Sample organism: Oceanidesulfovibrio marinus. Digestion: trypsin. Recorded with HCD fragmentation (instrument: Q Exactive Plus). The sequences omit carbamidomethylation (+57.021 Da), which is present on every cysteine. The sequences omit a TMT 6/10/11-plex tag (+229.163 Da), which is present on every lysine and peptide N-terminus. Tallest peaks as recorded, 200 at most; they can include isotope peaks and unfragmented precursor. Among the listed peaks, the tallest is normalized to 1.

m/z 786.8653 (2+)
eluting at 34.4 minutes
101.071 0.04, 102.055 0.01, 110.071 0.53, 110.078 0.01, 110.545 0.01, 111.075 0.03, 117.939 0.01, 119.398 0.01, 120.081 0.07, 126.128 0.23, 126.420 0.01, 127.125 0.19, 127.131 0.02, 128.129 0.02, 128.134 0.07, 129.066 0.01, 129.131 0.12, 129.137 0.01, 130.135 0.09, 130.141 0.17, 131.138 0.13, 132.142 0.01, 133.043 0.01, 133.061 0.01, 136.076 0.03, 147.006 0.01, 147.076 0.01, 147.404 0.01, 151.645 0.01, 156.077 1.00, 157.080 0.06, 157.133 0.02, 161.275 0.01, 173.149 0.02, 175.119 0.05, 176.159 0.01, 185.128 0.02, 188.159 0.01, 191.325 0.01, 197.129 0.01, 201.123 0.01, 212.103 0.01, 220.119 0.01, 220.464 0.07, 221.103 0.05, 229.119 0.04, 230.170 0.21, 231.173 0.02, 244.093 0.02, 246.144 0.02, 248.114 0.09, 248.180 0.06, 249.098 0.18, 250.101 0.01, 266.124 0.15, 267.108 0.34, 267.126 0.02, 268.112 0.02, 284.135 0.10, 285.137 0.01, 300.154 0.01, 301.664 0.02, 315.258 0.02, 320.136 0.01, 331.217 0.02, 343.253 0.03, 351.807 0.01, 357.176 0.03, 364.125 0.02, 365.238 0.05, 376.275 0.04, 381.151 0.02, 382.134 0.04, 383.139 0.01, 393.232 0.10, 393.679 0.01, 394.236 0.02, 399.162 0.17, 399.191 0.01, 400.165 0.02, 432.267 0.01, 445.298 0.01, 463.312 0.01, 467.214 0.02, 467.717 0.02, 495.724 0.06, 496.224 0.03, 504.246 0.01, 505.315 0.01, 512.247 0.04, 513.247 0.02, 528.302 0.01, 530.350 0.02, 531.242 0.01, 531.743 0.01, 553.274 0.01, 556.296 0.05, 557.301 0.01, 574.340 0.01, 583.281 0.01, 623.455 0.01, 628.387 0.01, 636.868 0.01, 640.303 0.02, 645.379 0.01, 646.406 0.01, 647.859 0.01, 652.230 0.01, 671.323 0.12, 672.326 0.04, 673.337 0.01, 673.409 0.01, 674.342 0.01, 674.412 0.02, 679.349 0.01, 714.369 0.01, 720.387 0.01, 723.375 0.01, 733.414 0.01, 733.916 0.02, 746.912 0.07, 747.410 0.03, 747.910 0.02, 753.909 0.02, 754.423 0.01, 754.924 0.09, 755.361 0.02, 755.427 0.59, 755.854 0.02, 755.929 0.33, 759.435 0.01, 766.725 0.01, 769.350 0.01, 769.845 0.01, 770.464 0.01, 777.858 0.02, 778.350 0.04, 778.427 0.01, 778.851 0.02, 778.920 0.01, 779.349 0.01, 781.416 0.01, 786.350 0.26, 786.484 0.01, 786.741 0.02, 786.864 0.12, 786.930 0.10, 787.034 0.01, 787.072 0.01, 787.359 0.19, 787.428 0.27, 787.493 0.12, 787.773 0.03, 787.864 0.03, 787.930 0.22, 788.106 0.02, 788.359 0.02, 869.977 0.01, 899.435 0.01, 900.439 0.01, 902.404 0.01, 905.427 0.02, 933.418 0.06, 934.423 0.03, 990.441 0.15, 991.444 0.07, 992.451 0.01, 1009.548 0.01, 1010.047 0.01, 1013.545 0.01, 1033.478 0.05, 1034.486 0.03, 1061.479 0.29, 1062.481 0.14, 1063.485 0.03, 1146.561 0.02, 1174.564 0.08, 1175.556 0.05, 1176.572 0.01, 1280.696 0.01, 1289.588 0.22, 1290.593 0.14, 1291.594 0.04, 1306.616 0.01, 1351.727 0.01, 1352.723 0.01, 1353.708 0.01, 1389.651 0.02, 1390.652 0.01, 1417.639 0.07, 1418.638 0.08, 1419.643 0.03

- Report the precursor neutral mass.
  1571.716 Da, calculated as (m/z − 1.00728) × 2.

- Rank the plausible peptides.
  YYDDFGAIDQH, firm

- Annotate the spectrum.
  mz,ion
156.077,y1
284.135,y2
399.162,y3
512.247,y4
583.281,y5
640.303,y6
902.404,y8
393.232,b1
556.296,b2
671.323,b3
933.418,b5
990.441,b6
1061.479,b7
1174.564,b8
1289.588,b9
1417.639,b10
266.124,y2-H2O
267.108,y2-NH3
381.151,y3-H2O
382.134,y3-NH3
365.238,a1
528.302,a2
905.427,a5
1033.478,a7
1146.561,a8
1389.651,a10
777.858,prec-H2O^2+
778.350,prec-NH3^2+
786.864,prec^2+
129.066,GA internal
157.133,AI-CO internal
185.128,AI internal
201.123,ID-CO internal
229.119,ID internal
244.093,DQ internal
300.154,AID internal
357.176,IDQ internal
101.071,imm(Q)
110.071,imm(H)
120.081,imm(F)
136.076,imm(Y)
230.170,intact tag
126.128,reporter ion
127.125,reporter ion
127.131,reporter ion
128.129,reporter ion
128.134,reporter ion
129.131,reporter ion
129.137,reporter ion
130.135,reporter ion
130.141,reporter ion
131.138,reporter ion
111.075,imm(H) iso1
132.142,reporter ion iso1
157.080,y1 iso1
231.173,intact tag iso1
267.126,y2-H2O iso1
268.112,y2-NH3 iso1
285.137,y2 iso1
383.139,y3-NH3 iso1
394.236,b1 iso1
400.165,y3 iso1
513.247,y4 iso1
557.301,b2 iso1
672.326,b3 iso1
778.851,prec-NH3^2+ iso1
779.349,prec-NH3^2+ iso2
934.423,b5 iso1
991.444,b6 iso1
992.451,b6 iso2
1034.486,a7 iso1
1062.481,b7 iso1
1063.485,b7 iso2
1290.593,b9 iso1
1291.594,b9 iso2
1390.652,a10 iso1
1418.638,b10 iso1
1419.643,b10 iso2

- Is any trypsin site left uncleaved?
  Missed sites: 0.

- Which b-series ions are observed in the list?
  b1, b2, b3, b5, b6, b7, b8, b9 and b10.

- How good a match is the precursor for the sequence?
  The theoretical m/z is 786.8620, which gives an error of +4.1 ppm.

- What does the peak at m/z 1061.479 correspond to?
  m/z 1061.479 is b7: the first 7 residues (YYDDFGA), charge 1+.